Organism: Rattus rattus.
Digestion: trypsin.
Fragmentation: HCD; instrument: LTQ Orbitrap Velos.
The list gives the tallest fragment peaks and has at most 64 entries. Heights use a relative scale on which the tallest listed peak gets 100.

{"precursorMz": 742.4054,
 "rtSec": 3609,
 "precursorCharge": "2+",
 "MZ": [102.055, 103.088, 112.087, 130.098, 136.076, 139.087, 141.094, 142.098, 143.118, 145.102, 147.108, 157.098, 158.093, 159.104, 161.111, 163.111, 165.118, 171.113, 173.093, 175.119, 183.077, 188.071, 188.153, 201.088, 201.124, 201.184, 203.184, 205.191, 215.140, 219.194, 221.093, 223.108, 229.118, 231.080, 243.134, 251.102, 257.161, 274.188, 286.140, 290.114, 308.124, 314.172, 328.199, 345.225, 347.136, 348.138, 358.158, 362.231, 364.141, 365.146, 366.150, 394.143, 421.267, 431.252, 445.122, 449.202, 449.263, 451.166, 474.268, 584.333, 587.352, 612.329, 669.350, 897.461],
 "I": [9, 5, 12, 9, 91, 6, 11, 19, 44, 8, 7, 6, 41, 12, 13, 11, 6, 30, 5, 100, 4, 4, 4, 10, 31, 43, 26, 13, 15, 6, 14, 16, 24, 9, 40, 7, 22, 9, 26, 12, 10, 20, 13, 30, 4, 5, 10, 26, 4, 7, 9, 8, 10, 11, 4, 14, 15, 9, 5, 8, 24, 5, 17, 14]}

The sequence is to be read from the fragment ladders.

With m/z 742.4054 and charge 2+, the precursor has a neutral mass of 1482.796 Da.

The y series goes from the C-terminus, and its starting value is water plus a proton (19.018):
y1 175.119: +156.101 = R
y2 274.188: +99.069 = V
y3 345.225: +71.037 = A
y4 474.268: +129.043 = E
y5 587.352: +113.084 = L/I
Gap between the last y ion and the whole peptide (MH+): 896.45 = residues not identified by this step

Reading the b ions from the N-terminus, with a proton (1.007) as the start:
b1 362.231: +361.224 = G with the terminal +304.21
b2 449.263: +87.032 = S
b3 612.329: +163.066 = Y
b4 669.350: +57.021 = G
b6 897.461: +228.111 = maybe D + L/I, or E + V, or M + P; order not shown

Together the steps give (itraq8)-GSYG(228.111 Da)LEAVR, with each open stretch written as its mass. Read L as L or I.

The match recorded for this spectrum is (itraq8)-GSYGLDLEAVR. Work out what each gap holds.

The gap of 228.111 is LD, calculated 228.111.
The whole peptide comes to 1482.799 Da, against 1482.796 measured.

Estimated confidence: confident, 99%
Assignments: 175.119 = y1, 274.188 = y2, 345.225 = y3, 474.268 = y4, 587.352 = y5, 362.231 = b1, 449.263 = b2, 612.329 = b3, 669.350 = b4, 897.461 = b6, 158.093 = y1-17, 257.161 = y2-17, 328.199 = y3-17, 431.252 = b2-18, 421.267 = a2, 584.333 = a3, 143.118 = internal GL-28, 171.113 = internal GL, 173.093 = internal EA-28, 183.077 = internal EA-18, 201.088 = internal EA, 201.124 = internal LD-28, 215.140 = internal LE-28, 221.093 = internal YG, 223.108 = internal SY-28, 229.118 = internal LD, 243.134 = internal LE, 251.102 = internal SY, 286.140 = internal GLD, 290.114 = internal SYG-18, 308.124 = internal SYG, 314.172 = internal LEA, 358.158 = internal DLE, 449.202 = internal YGLD, 102.055 = imm(E), 112.087 = imm(R-17), 136.076 = imm(Y)